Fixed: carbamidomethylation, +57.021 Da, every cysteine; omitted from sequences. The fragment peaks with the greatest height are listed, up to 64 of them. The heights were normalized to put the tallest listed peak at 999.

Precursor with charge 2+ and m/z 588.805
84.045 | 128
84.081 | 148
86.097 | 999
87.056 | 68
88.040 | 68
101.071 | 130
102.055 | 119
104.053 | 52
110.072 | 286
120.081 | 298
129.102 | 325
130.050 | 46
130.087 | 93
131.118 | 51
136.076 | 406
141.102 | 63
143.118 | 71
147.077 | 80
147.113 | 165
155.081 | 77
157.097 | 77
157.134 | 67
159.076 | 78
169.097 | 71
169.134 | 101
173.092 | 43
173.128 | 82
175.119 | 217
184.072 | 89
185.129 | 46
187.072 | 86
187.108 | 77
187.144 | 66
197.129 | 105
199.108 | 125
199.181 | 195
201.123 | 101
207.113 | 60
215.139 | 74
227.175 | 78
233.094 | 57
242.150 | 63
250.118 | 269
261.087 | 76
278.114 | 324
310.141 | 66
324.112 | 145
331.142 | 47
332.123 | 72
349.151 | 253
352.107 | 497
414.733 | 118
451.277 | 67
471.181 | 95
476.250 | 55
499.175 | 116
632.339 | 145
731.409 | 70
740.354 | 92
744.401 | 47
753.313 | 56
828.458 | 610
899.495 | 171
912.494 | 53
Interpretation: NYAPVGVVSDR, probability 99%
Mods: none | Chemical formula: C51H81N15O17 | Intensity explained: 33% | Backbone bonds with an ion: 6 of 10 | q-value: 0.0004 | Precursor neutral mass: 1175.595 Da | Order not shown by the fragments: N1-Y2, G6-V7, V8-D10
Annotated peaks:
87.056,a1
88.040,Imm-D
136.076,Imm-Y
175.119,y1
250.118,a2
261.087,b2-NH3
278.114,b2
331.142,b3-H2O
332.123,b3-NH3
349.151,b3
414.733,y8++
476.250,y4
632.339,y6
731.409,y7
828.458,y8
899.495,y9

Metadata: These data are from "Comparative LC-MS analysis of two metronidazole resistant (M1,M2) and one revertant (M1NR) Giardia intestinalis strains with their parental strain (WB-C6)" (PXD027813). The sample was prepared from Giardia lamblia ATCC 50803. Sample conditions: material: trophozoite cells; medium: TYI-S-33; strain: WB-C6; genotype: parental, metronidazole sensitive. The digestion used trypsin. Instrument: Q Exactive Plus; fragmentation: HCD.